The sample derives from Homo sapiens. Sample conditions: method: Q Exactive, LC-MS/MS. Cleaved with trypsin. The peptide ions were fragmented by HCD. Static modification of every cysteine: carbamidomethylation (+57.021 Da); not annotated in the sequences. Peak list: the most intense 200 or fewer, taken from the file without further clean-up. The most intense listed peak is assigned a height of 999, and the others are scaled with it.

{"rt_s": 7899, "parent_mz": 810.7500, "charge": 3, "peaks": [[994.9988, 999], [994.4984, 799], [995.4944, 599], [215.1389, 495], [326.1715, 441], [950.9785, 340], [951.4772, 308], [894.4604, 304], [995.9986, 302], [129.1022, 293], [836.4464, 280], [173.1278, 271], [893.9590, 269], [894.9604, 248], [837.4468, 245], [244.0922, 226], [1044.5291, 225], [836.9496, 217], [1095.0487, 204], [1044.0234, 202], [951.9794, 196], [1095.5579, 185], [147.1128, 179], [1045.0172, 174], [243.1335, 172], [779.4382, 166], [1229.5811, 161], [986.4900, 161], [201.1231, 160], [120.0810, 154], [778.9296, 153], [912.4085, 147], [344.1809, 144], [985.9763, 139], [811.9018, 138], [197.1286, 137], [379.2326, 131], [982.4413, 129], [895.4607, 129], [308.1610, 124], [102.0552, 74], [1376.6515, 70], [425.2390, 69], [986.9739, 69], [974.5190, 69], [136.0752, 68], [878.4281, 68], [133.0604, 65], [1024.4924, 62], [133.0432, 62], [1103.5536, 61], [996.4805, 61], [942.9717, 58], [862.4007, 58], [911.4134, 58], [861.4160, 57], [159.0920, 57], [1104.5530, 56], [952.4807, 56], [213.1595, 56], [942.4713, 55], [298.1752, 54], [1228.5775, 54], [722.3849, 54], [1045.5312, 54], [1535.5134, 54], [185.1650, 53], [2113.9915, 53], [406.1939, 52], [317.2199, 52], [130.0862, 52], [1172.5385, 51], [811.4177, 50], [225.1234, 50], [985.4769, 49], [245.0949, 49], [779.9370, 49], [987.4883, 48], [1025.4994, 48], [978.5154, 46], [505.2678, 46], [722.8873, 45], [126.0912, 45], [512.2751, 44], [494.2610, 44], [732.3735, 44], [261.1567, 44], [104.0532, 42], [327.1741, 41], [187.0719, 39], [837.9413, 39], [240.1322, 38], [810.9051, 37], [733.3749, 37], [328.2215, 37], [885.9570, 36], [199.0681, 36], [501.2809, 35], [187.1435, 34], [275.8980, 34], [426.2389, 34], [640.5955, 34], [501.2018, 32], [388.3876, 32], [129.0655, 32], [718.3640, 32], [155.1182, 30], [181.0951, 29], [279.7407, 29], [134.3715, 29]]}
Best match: ELTVSNN[Deamidated]DINEAGVRVLCQGLK - 90%
PTMs: deamidation on N7
Elemental formula: C101H172N30O37S
Monoisotopic mass: 2429.2220 Da
Precursor mass error: +2.5 ppm
From protein: Ribonuclease inhibitor (RNH1, P13489)
Measured neutral mass: 2429.228 Da
Peak annotations: y1 at 147.11 | y3 at 317.22 | y13²⁺ at 722.38 | y14²⁺ at 778.93 | y15²⁺ at 836.45 | y16²⁺ at 893.96 | y17²⁺ at 950.98 | y18²⁺ at 994.50 | y19²⁺ at 1044.02 | b2 at 243.13 | b3 at 344.18 | b19 at 2113.99 | y1-H2O at 129.10 | y1-NH3 at 130.09 | y17-NH3²⁺ at 942.47 | y18-H2O²⁺ at 985.48 | y18-NH3²⁺ at 985.98 | b2-H2O at 225.12 | b3-H2O at 326.17 | b4-H2O at 425.24 | b5-H2O at 512.28 | a1 at 102.06 | a2 at 215.14 | int AG at 129.07 | int TV-CO at 173.13 | int VL-CO at 185.17 | int TV at 201.12 | int VL at 213.16 | int NE at 244.09 | imm. C(cam) at 133.04 | int NE isotope at 245.09 | b3-H2O isotope at 327.17 | b4-H2O isotope at 426.24 | y13²⁺ isotope at 722.89 | y14²⁺ isotope at 779.44 | y14²⁺ 2nd isotope at 779.94 | y15²⁺ isotope at 836.95 | y15²⁺ 2nd isotope at 837.45 | y15²⁺ 3rd isotope at 837.94 | y16²⁺ isotope at 894.46 | y16²⁺ 2nd isotope at 894.96 | y16²⁺ 3rd isotope at 895.46 | y17-NH3²⁺ isotope at 942.97 | y17²⁺ isotope at 951.48 | y17²⁺ 2nd isotope at 951.98 | y17²⁺ 3rd isotope at 952.48 | y18²⁺ isotope at 995.00 | y18²⁺ 2nd isotope at 995.49 | y18²⁺ 3rd isotope at 996.00 | y19²⁺ isotope at 1044.53